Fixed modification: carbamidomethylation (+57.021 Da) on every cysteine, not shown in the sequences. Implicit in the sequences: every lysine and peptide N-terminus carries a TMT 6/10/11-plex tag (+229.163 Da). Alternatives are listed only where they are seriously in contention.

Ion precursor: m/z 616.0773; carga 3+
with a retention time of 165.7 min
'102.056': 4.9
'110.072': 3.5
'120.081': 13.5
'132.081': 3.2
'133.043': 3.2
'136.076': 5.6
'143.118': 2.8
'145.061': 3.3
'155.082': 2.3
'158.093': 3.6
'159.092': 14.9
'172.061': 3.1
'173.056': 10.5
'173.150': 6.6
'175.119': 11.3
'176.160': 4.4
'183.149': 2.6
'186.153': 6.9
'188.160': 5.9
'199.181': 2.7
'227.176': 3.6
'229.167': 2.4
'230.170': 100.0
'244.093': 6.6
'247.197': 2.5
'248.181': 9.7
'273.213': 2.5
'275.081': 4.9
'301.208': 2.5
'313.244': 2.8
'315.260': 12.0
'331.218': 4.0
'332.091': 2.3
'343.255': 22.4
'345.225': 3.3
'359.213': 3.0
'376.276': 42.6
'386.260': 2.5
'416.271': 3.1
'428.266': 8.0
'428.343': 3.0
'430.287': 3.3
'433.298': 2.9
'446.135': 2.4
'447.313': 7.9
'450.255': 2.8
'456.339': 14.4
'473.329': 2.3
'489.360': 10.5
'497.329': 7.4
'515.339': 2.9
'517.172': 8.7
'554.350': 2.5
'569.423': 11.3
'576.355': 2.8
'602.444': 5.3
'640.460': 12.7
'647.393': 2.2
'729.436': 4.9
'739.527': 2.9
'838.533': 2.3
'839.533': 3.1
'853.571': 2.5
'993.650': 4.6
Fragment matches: 376.28: y1, 993.65: y4, 497.33: y4(2+), 554.35: y5(2+), 343.26: b1, 456.34: b2, 569.42: b3, 640.46: b4, 739.53: b5, 853.57: b6, 315.26: a1, 428.34: a2, 136.08: imm. Y, 230.17: intact tag
Proposed sequence: LLLAVNPYKK
Assignment confidence: 0.90
Could also be: ILIAVNPYKK (confidence 0.10)
Modified residues: only the fixed ones | Formula: C80[13C]12H155N16[15N]3O19 | Theoretical neutral mass: 1845.2060 Da | Precursor mass error: +2.2 ppm | Order not fixed by the main ion series: P7-K9

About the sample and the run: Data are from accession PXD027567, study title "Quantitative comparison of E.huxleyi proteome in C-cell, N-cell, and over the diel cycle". Source organism: Emiliania huxleyi. Proteolytic enzyme: trypsin. Note that the data were acquired on Q Exactive HF with HCD fragmentation.